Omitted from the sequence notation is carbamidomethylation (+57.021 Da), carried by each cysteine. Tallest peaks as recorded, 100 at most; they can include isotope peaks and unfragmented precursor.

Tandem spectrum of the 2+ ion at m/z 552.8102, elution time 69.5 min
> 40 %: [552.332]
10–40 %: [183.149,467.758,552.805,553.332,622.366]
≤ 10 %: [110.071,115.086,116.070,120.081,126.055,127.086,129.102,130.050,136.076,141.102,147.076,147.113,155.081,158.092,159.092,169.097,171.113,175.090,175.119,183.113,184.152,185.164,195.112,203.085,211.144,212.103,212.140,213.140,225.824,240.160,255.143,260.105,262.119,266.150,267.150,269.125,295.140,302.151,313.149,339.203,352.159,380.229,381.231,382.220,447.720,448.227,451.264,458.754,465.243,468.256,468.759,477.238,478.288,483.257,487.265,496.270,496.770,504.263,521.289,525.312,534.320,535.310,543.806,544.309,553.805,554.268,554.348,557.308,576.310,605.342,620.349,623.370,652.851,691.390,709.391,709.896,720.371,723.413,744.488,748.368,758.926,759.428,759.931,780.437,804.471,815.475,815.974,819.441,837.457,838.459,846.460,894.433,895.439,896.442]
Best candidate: LGPGGTPGPPVR
Assignment confidence: 99%
PTMs: none; Molecular formula: C49H81N15O14; Calculated monoisotopic mass: 1103.6087 Da; Error: -2.6 ppm; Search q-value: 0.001; From protein: SWI/SNF-related matrix-associated actin-dependent regulator of chromatin subfamily D member 1 (SMARCD1, Q96GM5); Protein positions: 28-39; Order not fixed by the main ion series: G8-V11
Fragment annotation: 175.119 = y1 | 525.312 = y5 | 622.366 = y6 | 723.413 = y7 | 780.437 = y8 | 837.457 = y9 | 467.758 = y10 2+ | 496.270 = y11 2+ | 171.113 = b2 | 483.257 = b6 | 158.092 = y1-NH3 | 451.264 = y4-NH3 | 605.342 = y6-NH3 | 819.441 = y9-H2O | 458.754 = y10-H2O 2+ | 487.265 = y11-H2O 2+ | 465.243 = b6-H2O | 543.806 = precursor-H2O 2+ | 212.103 = internal GPG | 269.125 = internal GPGG | 313.149 = internal PGGT | 468.256 = y10 2+ isotope | 468.759 = y10 2+ 2nd isotope | 496.770 = y11 2+ isotope | 544.309 = precursor-H2O 2+ isotope | 623.370 = y6 isotope | 838.459 = y9 isotope

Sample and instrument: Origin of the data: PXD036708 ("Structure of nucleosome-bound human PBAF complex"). The sample comes from Homo sapiens. Recorded for this sample: strain: Expi293F; material: purified recombinant PBAF complex bound to acetylated nucleosome; treatment: DSS cross-linking with ADP-BeF3. The protease used was trypsin. Spectra from Q Exactive, fragmentation method HCD.